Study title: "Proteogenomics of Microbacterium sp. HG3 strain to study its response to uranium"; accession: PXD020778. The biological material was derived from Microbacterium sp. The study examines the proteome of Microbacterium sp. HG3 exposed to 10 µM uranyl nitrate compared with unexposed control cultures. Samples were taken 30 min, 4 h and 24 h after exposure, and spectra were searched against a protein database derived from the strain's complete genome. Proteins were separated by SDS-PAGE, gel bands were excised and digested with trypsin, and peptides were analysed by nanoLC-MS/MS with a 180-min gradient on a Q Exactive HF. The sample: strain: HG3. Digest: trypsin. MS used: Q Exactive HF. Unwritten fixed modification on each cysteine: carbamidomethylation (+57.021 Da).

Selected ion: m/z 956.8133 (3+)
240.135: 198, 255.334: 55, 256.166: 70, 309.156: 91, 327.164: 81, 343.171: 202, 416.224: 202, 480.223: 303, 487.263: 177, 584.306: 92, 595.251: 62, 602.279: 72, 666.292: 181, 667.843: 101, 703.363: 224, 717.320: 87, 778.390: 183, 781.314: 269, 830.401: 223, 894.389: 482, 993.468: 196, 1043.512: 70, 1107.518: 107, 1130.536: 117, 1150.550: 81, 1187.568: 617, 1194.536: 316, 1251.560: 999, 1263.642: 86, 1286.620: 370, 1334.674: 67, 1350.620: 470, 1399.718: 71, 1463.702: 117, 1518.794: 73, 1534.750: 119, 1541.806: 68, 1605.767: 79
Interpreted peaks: 480.22: y4, 595.25: y5, 666.29: y6, 781.31: y7, 894.39: y8, 993.47: y9, 1107.52: y10, 1194.54: y11, 1251.56: y12, 1350.62: y13, 1463.70: y14, 1534.75: y15, 1605.77: y16, 343.17: b3, 584.31: b6, 778.39: b8, 1150.55: b12, 1263.64: b13, 1334.67: b14, 667.84: b14++, 703.36: b15++, 1518.79: b16, 416.22: y4-CH4SO, 830.40: y8-CH4SO, 1043.51: y10-CH4SO, 1130.54: y11-CH4SO, 1187.57: y12-CH4SO, 1286.62: y13-CH4SO, 1399.72: y14-CH4SO, 256.17: IAA internal
Matches:
1. RADGIAGHSVGEIAALVGSNVIDADTGM[Oxidation]R | 0.99
Mods: oxidation on M28 | Theoretical neutral mass: 2867.4196 Da | Precursor mass error: -0.5 ppm | Matched intensity: 89% | Cleavages seen: 17 of 28 | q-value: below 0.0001 | Neutral mass: 2867.418 Da | Residues whose order the peaks leave open: R1-D3, G4-A6, G7-H8, S9-E12, T26-R29